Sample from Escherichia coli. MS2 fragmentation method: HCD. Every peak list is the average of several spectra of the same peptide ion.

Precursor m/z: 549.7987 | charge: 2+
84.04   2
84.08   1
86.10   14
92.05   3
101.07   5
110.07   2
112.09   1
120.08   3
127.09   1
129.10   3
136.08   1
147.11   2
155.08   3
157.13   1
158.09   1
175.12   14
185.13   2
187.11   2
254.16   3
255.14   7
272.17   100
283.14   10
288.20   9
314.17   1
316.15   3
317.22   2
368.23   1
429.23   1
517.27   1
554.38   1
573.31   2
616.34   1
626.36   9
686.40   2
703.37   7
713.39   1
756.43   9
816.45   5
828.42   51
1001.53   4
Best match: PGQISVNDLR [99%]
Modifications: none
Elemental formula: C46H79N15O16
Explained intensity: 29%
Bond coverage: 8 of 9
Organism: Escherichia coli
Order not shown by the fragments: N7-D8
Peak identities: 175.12: y1 | 288.20: y2 | 517.27: y4 | 616.34: y5 | 703.37: y6 | 816.45: y7 | 1001.53: y9 | 155.08: b2 | 283.14: b3 | 158.09: y1-NH3 | 127.09: a2 | 255.14: a3 | 84.04: Imm-Q-NH3 | 86.10: Imm-L/I | 101.07: Imm-Q | 112.09: Imm-R-NH3